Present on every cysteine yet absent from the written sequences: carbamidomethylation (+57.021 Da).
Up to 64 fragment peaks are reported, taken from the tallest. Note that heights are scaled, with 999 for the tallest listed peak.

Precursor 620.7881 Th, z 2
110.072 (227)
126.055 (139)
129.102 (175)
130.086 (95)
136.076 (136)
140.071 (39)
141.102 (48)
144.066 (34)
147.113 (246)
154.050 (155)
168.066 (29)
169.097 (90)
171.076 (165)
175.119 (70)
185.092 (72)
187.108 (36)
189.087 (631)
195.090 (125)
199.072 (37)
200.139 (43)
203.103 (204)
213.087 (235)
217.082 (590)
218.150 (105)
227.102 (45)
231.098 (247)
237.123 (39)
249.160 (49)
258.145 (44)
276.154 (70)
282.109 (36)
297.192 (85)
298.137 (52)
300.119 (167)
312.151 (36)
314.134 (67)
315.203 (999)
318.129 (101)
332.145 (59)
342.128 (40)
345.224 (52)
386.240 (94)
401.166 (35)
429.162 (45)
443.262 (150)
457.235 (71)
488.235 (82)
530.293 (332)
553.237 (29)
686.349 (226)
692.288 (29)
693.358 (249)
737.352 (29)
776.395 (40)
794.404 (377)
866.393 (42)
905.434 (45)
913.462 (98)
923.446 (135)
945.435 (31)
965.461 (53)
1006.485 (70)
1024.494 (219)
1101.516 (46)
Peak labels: y1 +K = 147.113; y2 +A = 218.150; y3 +P = 315.203; y4 +A = 386.240; y5 +G = 443.262; y6 +S = 530.293; y7 +Y = 693.358; y8 +T = 794.404; y9 +E = 923.446; y10 +T = 1024.494; b2 +SE = 217.082; b3 +T = 318.129; y1-H2O = 129.102; y1-NH3 = 130.086; y2-H2O = 200.139; y3-H2O = 297.192; y8-H2O = 776.395; y9-H2O = 905.434; y10-H2O = 1006.485; b2-H2O = 199.072; b3-H2O = 300.119; b4-H2O = 429.162; a2 = 189.087; internal-AP-CO = 141.102; internal-AP = 169.097; internal-ET-CO = 203.103; internal-ET-H2O = 213.087; internal-ET = 231.098; internal-TET-H2O = 314.134; internal-TET = 332.145; Y immonium = 136.076
ID: SETETYSGAPAK
Conf.: 0.99
Calculated mass: 1239.5619 Da; Cleavages seen: 10 of 11

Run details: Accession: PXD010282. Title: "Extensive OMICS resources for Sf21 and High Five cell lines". The study's record names Spodoptera frugiperda and Trichoplusia ni. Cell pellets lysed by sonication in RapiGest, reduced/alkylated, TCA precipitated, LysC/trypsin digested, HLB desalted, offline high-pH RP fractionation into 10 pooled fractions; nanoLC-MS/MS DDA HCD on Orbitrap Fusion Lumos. Sample details: strain: Sf21; material: cells; extract: tryptic peptides, high pH reversed-phase prefractionated; method: MaxQuant Andromeda peak list, HCD FTMS. The proteins had been digested by trypsin. The software merged each recognised isotope cluster into one peak at charge 1.